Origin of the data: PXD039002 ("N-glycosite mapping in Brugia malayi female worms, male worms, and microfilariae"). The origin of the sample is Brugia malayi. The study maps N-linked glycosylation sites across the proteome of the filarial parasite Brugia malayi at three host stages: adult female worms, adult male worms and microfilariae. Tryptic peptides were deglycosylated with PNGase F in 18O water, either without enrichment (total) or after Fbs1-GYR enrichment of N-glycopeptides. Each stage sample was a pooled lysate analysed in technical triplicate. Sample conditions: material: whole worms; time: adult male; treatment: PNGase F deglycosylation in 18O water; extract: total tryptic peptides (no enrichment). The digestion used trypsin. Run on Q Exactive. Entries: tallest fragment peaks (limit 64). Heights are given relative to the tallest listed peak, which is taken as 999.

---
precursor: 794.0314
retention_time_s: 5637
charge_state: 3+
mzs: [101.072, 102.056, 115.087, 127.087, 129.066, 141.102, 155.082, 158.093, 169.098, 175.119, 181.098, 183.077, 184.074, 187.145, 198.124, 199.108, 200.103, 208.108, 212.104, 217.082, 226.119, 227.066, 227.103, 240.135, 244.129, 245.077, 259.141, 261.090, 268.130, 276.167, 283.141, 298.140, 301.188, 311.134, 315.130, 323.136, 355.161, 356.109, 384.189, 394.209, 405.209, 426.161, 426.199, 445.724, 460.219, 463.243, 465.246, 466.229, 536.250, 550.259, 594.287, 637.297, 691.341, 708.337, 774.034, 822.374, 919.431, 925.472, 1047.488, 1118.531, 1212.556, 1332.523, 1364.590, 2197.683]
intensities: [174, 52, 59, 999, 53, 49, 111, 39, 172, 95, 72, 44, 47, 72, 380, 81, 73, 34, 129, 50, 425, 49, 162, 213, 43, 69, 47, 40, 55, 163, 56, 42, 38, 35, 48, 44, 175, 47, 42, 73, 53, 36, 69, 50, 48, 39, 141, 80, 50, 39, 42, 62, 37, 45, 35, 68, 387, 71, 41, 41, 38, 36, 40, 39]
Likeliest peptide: [+57.0215]-PAPAAPEQAQDEAQPNATMETR - 85% / something else - 15%
Monoisotopic mass: 2379.0761 Da; Precursor mass error: -1.6 ppm; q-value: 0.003; Species: Brugia malayi; Neutral mass: 2379.072 Da; Residues the ladder does not order: P3-A4, P6-E7, Q8-E12
Peak identities: 175.119 y_1+, 276.167 y_2+, 405.209 y_3+, 536.250 y_4+, 637.297 y_5+, 708.337 y_6+, 822.374 y_7+, 919.431 y_8+, 460.219 y_8++, 1047.488 y_9+, 1118.531 y_10+, 155.082 b_1+, 226.119 b_2+, 394.209 b_4+, 465.246 b_5+, 691.341 b_7+, 158.093 y_1-NH3+, 259.141 y_2-NH3+, 208.108 b_2-H2O+, 127.087 a_1+, 198.124 a_2+, 141.102 internal-AP-CO, 169.098 internal-AP, 199.108 internal-PE-CO, 200.103 internal-QA, 212.104 internal-PN, 217.082 internal-DE-CO, 227.066 internal-DE-H2O, 227.103 internal-PE, 240.135 internal-APA, 245.077 internal-DE, 261.090 internal-ME, 283.141 internal-PNA, 298.140 internal-APE, 315.130 internal-AQD, 355.161 internal-PEQ, 384.189 internal-PNAT, 426.199 internal-APEQ, 466.229 internal-PAAPE, 594.287 internal-PAAPEQ, 101.072 imm. Q, 102.056 imm. E